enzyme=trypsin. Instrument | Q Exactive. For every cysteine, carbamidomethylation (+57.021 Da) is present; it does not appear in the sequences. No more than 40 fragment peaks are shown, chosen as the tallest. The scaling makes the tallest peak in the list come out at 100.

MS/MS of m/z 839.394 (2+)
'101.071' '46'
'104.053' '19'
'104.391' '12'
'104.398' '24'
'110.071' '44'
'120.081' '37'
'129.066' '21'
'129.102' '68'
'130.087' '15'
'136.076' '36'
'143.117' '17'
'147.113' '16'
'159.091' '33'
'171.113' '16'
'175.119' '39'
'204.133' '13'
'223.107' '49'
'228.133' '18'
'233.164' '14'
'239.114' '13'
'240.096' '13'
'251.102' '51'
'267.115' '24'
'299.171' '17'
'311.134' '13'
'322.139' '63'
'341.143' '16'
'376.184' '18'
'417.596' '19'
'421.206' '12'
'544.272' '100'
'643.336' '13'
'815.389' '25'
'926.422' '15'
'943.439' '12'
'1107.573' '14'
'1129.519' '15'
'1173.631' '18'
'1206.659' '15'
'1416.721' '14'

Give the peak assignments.
* 147.113 = y1
* 204.133 = y2
* 376.184 = y4
* 544.272 = y6
* 643.336 = y7
* 815.389 = y9
* 943.439 = y10
* 1129.519 = y11
* 251.102 = b2
* 322.139 = b3
* 421.206 = b4
* 129.102 = y1-H2O
* 130.087 = y1-NH3
* 926.422 = y10-NH3
* 223.107 = a2
* 129.066 = AG internal
* 143.117 = AV-CO internal
* 171.113 = AV internal
* 228.133 = VQ internal
* 299.171 = AVQ internal
* 341.143 = PAGD internal
* 101.071 = imm(Q)
* 136.076 = imm(Y)
* 159.091 = imm(W)

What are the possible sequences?
SYAVQWQGDVPAGDGK
Reliability: near certain, 99%

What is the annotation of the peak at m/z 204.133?
m/z 204.133 = y2; the last 2 residues (GK), charge 1+.